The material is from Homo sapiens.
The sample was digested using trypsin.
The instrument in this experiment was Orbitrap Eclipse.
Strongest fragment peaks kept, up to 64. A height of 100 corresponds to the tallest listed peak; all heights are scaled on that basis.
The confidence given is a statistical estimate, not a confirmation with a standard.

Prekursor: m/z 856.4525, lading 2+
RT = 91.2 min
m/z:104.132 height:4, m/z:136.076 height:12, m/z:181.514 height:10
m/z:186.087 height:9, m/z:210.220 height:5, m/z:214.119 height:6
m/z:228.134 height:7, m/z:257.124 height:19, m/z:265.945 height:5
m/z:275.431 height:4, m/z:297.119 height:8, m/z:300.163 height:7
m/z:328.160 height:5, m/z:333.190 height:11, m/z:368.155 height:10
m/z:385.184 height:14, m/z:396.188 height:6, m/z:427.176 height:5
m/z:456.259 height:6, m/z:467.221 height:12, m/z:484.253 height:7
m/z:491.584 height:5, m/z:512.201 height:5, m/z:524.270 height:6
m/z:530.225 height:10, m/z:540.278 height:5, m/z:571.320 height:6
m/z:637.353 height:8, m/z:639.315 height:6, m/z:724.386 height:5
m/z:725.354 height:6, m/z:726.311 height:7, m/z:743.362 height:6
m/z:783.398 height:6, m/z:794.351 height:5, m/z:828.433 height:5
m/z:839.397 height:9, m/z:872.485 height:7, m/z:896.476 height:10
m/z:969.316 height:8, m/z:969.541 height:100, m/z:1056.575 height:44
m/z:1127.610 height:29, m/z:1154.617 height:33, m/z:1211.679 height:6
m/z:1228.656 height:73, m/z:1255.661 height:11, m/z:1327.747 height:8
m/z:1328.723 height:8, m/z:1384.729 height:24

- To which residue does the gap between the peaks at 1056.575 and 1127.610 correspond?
  Observed 71.035, residue mass 71.037, matched to alanine (A).

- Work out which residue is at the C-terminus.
  K = lysine.

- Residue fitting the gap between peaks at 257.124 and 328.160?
  Difference 71.036, in line with alanine (A) (residue mass 71.037).

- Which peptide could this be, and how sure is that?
    AANAGVTASPPTDLIWK (prob. 0.99)

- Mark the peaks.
  186.087 (internal-AN); 228.134 (internal-AGV); 257.124 (b3+); 328.160 (b4+); 333.190 (y2+); 368.155 (b5-NH3+); 385.184 (b5+); 456.259 (a6+); 467.221 (b6-NH3+); 484.253 (b6+); 524.270 (internal-PPTDL); 637.353 (internal-PPTDLI); 639.315 (b8-NH3+); 725.354 (b9-H2O+); 743.362 (b9+); 872.485 (y7+); 969.541 (y8+); 1056.575 (y9+); 1127.610 (y10+); 1228.656 (y11+); 1327.747 (y12+); 1384.729 (y13+)

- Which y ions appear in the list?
  y2, y7, y8, y9, y10, y11, y12 and y13.

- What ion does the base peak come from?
  The ion at m/z 969.541 is y8+, corresponding to the last 8 residues (PPTDLIWK), charge 1+.

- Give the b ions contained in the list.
  b3, b4, b5, b6 and b9.